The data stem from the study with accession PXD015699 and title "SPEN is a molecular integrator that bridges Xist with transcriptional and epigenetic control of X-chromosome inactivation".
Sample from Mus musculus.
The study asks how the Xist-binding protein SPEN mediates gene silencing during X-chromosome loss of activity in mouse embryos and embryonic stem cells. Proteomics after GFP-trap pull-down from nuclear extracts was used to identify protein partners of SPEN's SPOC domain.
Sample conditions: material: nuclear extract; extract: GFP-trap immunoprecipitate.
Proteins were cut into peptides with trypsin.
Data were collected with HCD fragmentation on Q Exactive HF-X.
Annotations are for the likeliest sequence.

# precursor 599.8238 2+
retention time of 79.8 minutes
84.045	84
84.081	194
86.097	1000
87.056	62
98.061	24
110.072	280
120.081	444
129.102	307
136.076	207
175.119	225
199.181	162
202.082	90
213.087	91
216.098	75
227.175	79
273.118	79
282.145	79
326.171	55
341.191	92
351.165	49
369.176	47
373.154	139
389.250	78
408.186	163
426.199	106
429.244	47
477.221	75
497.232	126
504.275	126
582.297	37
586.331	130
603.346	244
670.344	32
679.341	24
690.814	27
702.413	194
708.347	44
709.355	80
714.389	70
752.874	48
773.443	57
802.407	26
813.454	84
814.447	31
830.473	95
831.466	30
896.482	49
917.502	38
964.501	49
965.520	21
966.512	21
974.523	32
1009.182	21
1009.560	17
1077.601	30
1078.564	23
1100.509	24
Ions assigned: 175.119 is y1 +R | 389.250 is y3 +LT | 504.275 is y4 +D | 603.346 is y5 +V | 702.413 is y6 +V | 773.443 is y7 +A | 830.473 is y8 +G | 917.502 is y9 +S | 282.145 is b3 +[-17.0265]-QGL | 369.176 is b4 +S | 426.199 is b5 +G | 497.232 is b6 +A | 351.165 is b4-H2O | 408.186 is b5-H2O | 84.045 is a1 | 216.098 is int. SGA | 86.097 is immonium L/I
Assignment: [-17.0265]-QGLSGAVVDLTR (98%)
Elemental formula: C51H87N15O18 | Theoretical neutral mass: 1197.6354 Da | Mass error: -1.9 ppm | Matched intensity: 45% | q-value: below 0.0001 | Protein: DNA repair and recombination protein RAD54B (Rad54b, Q6PFE3) | Location: 764-775 | Residues whose order the peaks leave open: Q1-L3, L10-T11